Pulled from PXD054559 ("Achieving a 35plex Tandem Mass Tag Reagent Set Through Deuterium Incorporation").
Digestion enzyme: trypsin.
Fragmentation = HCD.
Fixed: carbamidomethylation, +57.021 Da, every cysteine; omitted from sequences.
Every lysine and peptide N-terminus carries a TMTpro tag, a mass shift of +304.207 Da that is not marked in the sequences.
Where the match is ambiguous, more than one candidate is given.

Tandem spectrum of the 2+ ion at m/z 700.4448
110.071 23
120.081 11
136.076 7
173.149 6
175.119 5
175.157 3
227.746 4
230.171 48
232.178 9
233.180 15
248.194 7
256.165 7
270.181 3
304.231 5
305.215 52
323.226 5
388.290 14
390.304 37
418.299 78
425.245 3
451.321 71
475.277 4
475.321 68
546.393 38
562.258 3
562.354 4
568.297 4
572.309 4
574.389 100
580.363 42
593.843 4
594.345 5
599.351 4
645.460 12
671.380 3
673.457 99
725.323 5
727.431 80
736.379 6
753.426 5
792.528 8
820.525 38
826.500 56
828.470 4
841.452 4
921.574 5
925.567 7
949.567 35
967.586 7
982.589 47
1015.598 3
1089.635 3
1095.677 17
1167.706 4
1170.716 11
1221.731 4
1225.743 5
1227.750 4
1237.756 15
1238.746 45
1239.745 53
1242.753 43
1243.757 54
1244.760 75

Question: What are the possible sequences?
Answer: LGVVFEK (confident)

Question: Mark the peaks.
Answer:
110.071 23 ?
120.081 11 F immonium
136.076 7 ?
173.149 6 ?
175.119 5 ?
175.157 3 ?
227.746 4 ?
230.171 48 ?
232.178 9 ?
233.180 15 ?
248.194 7 ?
256.165 7 int GVV
270.181 3 ?
304.231 5 ?
305.215 52 tag ion
323.226 5 ?
388.290 14 ?
390.304 37 a1+
418.299 78 b1+
425.245 3 ?
451.321 71 y1+
475.277 4 ?
475.321 68 b2+
546.393 38 a3+
562.258 3 ?
562.354 4 y2-H2O+
568.297 4 ?
572.309 4 ?
574.389 100 b3+
580.363 42 y2+
593.843 4 ?
594.345 5 ?
599.351 4 ?
645.460 12 a4+
671.380 3 ?
673.457 99 b4+
725.323 5 ?
727.431 80 y3+
736.379 6 ?
753.426 5 ?
792.528 8 a5+
820.525 38 b5+
826.500 56 y4+
828.470 4 ?
841.452 4 ?
921.574 5 a6+
925.567 7 y5+
949.567 35 b6+
967.586 7 ?
982.589 47 y6+
1015.598 3 ?
1089.635 3 ?
1095.677 17 ?
1167.706 4 ?
1170.716 11 ?
1221.731 4 ?
1225.743 5 ?
1227.750 4 ?
1237.756 15 ?
1238.746 45 ?
1239.745 53 ?
1242.753 43 ?
1243.757 54 ?
1244.760 75 ?

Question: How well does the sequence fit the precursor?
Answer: The m/z should be 700.4439 in theory, so the error is +1.3 ppm.

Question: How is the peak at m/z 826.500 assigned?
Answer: The peak at m/z 826.500 is the ion y4+, which here means the last 4 residues (VFEK), charge 1+.

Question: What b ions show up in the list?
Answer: b1, b2, b3, b4, b5 and b6.